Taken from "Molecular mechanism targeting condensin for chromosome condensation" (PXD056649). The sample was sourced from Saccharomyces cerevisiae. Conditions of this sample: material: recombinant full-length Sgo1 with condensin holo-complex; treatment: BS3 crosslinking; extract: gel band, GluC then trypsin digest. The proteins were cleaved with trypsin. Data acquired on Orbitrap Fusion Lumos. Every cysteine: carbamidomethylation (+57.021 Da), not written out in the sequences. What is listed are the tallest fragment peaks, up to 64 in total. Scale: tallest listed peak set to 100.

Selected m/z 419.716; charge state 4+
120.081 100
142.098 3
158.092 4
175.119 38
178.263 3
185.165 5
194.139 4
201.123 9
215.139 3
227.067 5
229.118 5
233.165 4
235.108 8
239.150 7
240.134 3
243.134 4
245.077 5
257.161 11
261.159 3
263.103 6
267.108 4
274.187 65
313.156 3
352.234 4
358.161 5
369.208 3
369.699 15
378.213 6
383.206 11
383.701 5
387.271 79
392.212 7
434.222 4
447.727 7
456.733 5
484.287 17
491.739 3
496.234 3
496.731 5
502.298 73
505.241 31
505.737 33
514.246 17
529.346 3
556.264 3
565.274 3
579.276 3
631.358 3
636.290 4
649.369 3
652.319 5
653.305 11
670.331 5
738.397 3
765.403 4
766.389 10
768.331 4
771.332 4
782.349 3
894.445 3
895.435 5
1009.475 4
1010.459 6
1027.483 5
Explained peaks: 175.12 [y1] | 274.19 [y2] | 387.27 [y3] | 194.14 [y3^2] | 502.30 [y4] | 649.37 [y5] | 257.16 [b2] | 670.33 [b5] | 392.21 [b6^2] | 456.73 [b7^2] | 1027.48 [b8] | 514.25 [b8^2] | 158.09 [y1-17] | 484.29 [y4-18] | 631.36 [y5-18] | 239.15 [b2-18] | 240.13 [b2-17] | 120.08 [b2-18^2] | 652.32 [b5-18] | 653.31 [b5-17] | 765.40 [b6-18] | 766.39 [b6-17] | 383.21 [b6-18^2] | 383.70 [b6-17^2] | 894.45 [b7-18] | 895.44 [b7-17] | 447.73 [b7-18^2] | 1009.48 [b8-18] | 1010.46 [b8-17] | 505.24 [b8-18^2] | 505.74 [b8-17^2] | 636.29 [b10-18^2] | 201.12 [internal DL-28] | 215.14 [internal LE-28] | 227.07 [internal ED-18] | 229.12 [internal DL] | 233.17 [internal FL-28] | 235.11 [internal DF-28] | 243.13 [internal LE] | 245.08 [internal ED] | 261.16 [internal FL] | 263.10 [internal DF] | 267.11 [internal HE] | 358.16 [internal LED]
ID: QKHEFLEDFDLVR [0.99]
PTMs: none
Theoretical neutral mass: 1674.8366 Da
Matched intensity: 89%
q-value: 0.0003
Protein match: Structural maintenance of chromosomes protein 2 (SMC2, P38989)
Species: Saccharomyces cerevisiae